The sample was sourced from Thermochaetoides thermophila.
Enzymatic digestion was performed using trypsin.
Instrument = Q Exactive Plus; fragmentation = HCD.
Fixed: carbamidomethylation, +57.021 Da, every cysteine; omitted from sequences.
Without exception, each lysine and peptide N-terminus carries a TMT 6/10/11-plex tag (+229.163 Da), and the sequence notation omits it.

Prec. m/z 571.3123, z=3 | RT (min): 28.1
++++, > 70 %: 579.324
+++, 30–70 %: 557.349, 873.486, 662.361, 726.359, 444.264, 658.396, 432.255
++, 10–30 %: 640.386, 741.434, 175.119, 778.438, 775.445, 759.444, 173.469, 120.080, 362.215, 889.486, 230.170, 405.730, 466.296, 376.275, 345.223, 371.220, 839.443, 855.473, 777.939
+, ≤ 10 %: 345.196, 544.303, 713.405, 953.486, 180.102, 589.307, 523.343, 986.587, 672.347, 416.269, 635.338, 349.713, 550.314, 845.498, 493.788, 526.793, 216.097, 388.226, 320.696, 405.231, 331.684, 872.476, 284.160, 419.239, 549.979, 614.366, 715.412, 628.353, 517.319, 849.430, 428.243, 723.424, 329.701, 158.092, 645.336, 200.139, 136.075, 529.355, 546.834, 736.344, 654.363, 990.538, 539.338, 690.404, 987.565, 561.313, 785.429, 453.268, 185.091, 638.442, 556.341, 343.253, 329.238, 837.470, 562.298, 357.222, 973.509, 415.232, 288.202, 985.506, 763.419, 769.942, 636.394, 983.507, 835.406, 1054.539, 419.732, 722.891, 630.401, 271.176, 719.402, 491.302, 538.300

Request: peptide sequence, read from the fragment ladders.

Precursor: m/z 571.3123; charge: 3+; neutral mass: 1710.915 Da.

Start at 19.018 (water plus a proton) and follow the y series from the C-terminus:
y1 175.119: +156.101 = R
y2 288.202: +113.083 = L/I
y3 345.223: +57.021 = G
y4 432.255: +87.032 = S
y5 579.324: +147.069 = F
y6 726.359: +147.035 = M(+15.99)
y7 839.443: +113.084 = L/I
y8 953.486: +114.043 = N
y9 1054.539: +101.053 = T
Whole peptide (MH+) minus the last y ion: 657.38 = a gap (residues unknown)

From the N-terminus, the b series, with one proton (1.007) as its origin:
b1 345.196: +344.189 = D with the terminal +229.16
b2 444.264: +99.068 = V
b3 557.349: +113.085 = L/I
b4 658.396: +101.047 = T
b5 759.444: +101.048 = T
b6 873.486: +114.042 = N

The peptide DVLTTNLM(+15.99)FSGLR is the match, with a theoretical mass of 1710.918 Da. These steps cannot tell L from I.

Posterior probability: 99%
Ions assigned:
mz,ion
120.080,imm. F
158.092,y1-NH3
175.119,y1
216.097,internal-TN
230.170,intact tag
271.176,y2-NH3
288.202,y2
345.196,b1
345.223,y3
415.232,y4-NH3
416.269,a2
432.255,y4
444.264,b2
529.355,a3
539.338,b3-H2O
549.979,p-CH4SO^3
550.314,p-CH4SO^3 iso1
557.349,b3
561.313,y5-H2O
562.298,y5-NH3
579.324,y5
630.401,a4
640.386,b4-H2O
658.396,b4
662.361,y6-CH4SO
726.359,y6
741.434,b5-H2O
759.444,b5
775.445,y7-CH4SO
839.443,y7
855.473,b6-H2O
873.486,b6
889.486,y8-CH4SO
953.486,y8
990.538,y9-CH4SO
1054.539,y9